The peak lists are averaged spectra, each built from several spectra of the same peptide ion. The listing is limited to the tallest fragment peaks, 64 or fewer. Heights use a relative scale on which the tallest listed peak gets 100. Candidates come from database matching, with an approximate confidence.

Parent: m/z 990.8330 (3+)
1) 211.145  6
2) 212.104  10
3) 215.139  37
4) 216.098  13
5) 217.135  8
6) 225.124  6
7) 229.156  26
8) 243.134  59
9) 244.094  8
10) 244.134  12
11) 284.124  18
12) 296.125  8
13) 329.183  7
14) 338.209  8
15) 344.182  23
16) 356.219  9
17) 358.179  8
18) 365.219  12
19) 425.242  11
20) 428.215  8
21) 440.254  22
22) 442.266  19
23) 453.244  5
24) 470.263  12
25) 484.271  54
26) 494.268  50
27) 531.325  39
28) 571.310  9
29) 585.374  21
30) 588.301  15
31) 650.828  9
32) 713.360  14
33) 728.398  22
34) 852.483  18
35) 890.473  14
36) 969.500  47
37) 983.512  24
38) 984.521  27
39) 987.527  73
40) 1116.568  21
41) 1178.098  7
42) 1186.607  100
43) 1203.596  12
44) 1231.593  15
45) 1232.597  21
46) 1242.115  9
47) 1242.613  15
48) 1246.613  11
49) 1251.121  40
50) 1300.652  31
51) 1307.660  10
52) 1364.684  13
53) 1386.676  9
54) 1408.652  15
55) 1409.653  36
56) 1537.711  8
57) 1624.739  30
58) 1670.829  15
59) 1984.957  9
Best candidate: LENIEPVQSRVEEFPSEPPFDGVISR (90%)
Calculated monoisotopic mass: 2969.4771 Da
Intensity explained: 51%
Source protein: Ribosomal RNA small subunit methyltransferase G (rsmG, P0A6U5)
Protein positions: 114-139
Taxon: Escherichia coli
Order taken from the database: L1-E2, P6-F14, P19-D21, G22-R26
Peak labels:
| m/z | ion |
|---|---|
| 215.139 | a2 |
| 216.098 | int. QS |
| 225.124 | b2-H2O |
| 243.134 | b2 |
| 244.094 | int. EN |
| 244.134 | b2 iso1 |
| 329.183 | a3 |
| 442.266 | a4 |
| 470.263 | b4 |
| 494.268 | y9++ |
| 531.325 | y5 |
| 650.828 | y12++ |
| 890.473 | y8 |
| 987.527 | y9 |
| 1116.568 | y10 |
| 1186.607 | y21++ |
| 1203.596 | y11 |
| 1242.115 | y22-H2O++ |
| 1242.613 | y22-NH3++ |
| 1251.121 | y22++ |
| 1300.652 | y12 |
| 1307.660 | y23++ |
| 1364.684 | y24++ |
| 1670.829 | b14 |

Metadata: The origin of the sample is Escherichia coli. Fragmentation technique: HCD.